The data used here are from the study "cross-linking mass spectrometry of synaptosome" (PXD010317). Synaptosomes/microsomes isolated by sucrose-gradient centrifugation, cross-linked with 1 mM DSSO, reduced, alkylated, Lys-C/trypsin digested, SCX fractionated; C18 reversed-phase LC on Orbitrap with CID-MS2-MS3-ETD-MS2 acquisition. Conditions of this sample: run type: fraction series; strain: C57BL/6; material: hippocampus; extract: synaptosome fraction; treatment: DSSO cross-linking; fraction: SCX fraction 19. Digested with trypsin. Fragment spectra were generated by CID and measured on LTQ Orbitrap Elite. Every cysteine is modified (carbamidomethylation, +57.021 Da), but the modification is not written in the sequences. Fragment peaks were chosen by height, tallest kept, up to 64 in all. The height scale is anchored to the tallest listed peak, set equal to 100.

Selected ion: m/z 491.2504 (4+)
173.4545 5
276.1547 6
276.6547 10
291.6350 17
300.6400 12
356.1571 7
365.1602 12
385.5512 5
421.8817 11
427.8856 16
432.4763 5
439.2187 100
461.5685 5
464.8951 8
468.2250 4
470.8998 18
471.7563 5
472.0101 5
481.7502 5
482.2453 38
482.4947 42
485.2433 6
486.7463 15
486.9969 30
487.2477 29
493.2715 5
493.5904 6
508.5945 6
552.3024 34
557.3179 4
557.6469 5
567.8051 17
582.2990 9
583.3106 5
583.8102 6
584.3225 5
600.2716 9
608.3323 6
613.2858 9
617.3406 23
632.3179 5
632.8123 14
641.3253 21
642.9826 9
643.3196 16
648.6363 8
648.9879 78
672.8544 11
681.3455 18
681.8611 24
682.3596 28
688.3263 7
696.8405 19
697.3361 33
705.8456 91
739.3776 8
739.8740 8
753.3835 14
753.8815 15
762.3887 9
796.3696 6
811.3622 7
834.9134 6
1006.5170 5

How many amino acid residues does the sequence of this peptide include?
Its length is 16 residues.

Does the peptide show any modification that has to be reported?
Negative.

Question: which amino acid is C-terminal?
It is lysine (K).

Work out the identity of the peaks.
y2 +EK 276.1547; y3 +Y 439.2187; y4 +L 552.3024; y4²⁺ 276.6547; y5 +E 681.3455; y6 +D 796.3696; y8 +PL 1006.5170; y9²⁺ +K 567.8051; y10²⁺ +V 617.3406; y11²⁺ +E 681.8611; y12²⁺ +D 739.3776; b4 485.2433; b5 +D 600.2716; b5²⁺ 300.6400; b6²⁺ +E 365.1602; b10²⁺ 583.8102; b11²⁺ +D 641.3253; b11³⁺ 427.8856; b12²⁺ +E 705.8456; b12³⁺ 470.8998; b13²⁺ +L 762.3887; b13³⁺ 508.5945; y10-H2O²⁺ 608.3323; y11-H2O²⁺ 672.8544; b5-H2O²⁺ 291.6350; b6-H2O²⁺ 356.1571; b7-NH3 811.3622; b11-H2O²⁺ 632.3179; b11-NH3²⁺ 632.8123; b12-H2O²⁺ 696.8405; b12-NH3²⁺ 697.3361; b13-H2O²⁺ 753.3835; b13-NH3²⁺ 753.8815; b14-H2O²⁺ 834.9134; prec-H2O⁴⁺ 486.7463; prec-NH3⁴⁺ 486.9969; prec-NH3⁴⁺+i 487.2477; y11²⁺+i 682.3596; y12²⁺+i 739.8740

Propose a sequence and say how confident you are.
QREADEVKPLDELYEK, probability 0.99

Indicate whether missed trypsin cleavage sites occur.
The peptide has 1, after R2.